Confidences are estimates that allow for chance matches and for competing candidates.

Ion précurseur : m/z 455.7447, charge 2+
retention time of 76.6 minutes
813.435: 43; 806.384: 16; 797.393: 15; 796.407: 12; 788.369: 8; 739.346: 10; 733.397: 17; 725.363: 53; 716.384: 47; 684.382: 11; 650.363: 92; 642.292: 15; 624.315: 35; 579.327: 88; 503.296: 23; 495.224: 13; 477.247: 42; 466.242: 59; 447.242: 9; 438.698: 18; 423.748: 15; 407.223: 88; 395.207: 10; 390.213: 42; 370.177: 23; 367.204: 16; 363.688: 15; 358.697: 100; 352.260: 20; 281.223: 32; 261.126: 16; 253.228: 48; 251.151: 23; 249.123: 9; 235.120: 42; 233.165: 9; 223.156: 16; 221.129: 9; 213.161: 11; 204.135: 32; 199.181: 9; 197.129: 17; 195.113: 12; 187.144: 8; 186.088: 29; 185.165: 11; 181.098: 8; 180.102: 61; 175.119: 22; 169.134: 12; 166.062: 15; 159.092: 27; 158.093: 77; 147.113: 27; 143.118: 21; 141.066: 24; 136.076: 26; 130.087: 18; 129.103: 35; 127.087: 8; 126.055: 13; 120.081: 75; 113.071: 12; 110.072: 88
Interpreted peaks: immonium F 120.081 | y1-NH3 158.093 | y1 175.119 | b2-CH4SO 197.129 | b2 261.126 | y3 390.213 | prec-CH4SO++ 423.748 | y4 503.296 | y5 650.363 | y6-CH4SO 733.397 | y6 797.393
Interpretation: LM[Oxidation]FIQSR, probability 0.98
Modified residues: oxidation on M2; Theoretical neutral mass: 909.4742 Da; Mass error: +0.7 ppm; Intensity explained: 22%; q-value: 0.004; Species: Gallus gallus; Observed mass: 909.475 Da

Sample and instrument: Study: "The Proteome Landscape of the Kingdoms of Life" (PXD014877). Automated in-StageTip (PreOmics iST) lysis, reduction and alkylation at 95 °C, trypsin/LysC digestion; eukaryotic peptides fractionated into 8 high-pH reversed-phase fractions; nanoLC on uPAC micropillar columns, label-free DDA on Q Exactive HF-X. Proteolysis: trypsin. Precursor fragmentation: HCD.